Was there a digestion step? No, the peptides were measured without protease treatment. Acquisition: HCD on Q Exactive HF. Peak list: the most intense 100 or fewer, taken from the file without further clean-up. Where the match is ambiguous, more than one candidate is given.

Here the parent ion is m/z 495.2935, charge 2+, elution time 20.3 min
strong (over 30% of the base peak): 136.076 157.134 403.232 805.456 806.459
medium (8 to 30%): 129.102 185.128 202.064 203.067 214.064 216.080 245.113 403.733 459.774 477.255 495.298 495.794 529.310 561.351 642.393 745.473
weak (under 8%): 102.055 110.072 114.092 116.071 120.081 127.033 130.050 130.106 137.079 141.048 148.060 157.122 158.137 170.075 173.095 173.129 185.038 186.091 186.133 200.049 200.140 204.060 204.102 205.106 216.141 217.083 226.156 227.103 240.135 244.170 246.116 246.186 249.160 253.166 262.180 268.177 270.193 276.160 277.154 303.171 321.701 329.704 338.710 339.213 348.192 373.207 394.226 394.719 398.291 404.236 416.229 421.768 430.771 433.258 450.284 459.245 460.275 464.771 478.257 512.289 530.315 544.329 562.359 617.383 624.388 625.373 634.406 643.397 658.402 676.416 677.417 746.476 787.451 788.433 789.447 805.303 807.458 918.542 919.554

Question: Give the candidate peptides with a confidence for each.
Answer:
- ALYLRKPE, probability 99%

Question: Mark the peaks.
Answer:
a2: 157.134
y6: 805.456
y6^2: 403.232
y6 13C: 806.459
Y immonium: 136.076
y5: 642.393
y2: 245.113
b2: 185.128
y6^2 13C: 403.733
y7^2: 459.774
b6: 745.473
y4: 529.310
internal YLRK: 561.351
internal LY-CO: 249.160
y5 13C: 643.397
a2 13C: 158.137
y7^2 13C: 460.275
internal YLR: 433.258
b3: 348.192
b6 13C: 746.476
y6-NH3: 788.433
y3: 373.207
y6-H2O: 787.451
E immonium: 102.055
y6 13C2: 807.458
internal LY: 277.154
y7: 918.542
Y immonium 13C: 137.079
y5^2: 321.701
y4 13C: 530.315
y2 13C: 246.116
b5: 617.383
y6-H2O^2: 394.226
b2 13C: 186.133
y6^2 13C2: 404.236
y6-NH3^2: 394.719
internal LRK: 398.291
internal KP: 226.156
y5-NH3: 625.373
y2-H2O: 227.103
y1-H2O: 130.050
y5-H2O: 624.388
internal LR: 270.193
internal YLRK 13C: 562.359
y1: 148.060
b7^2: 421.768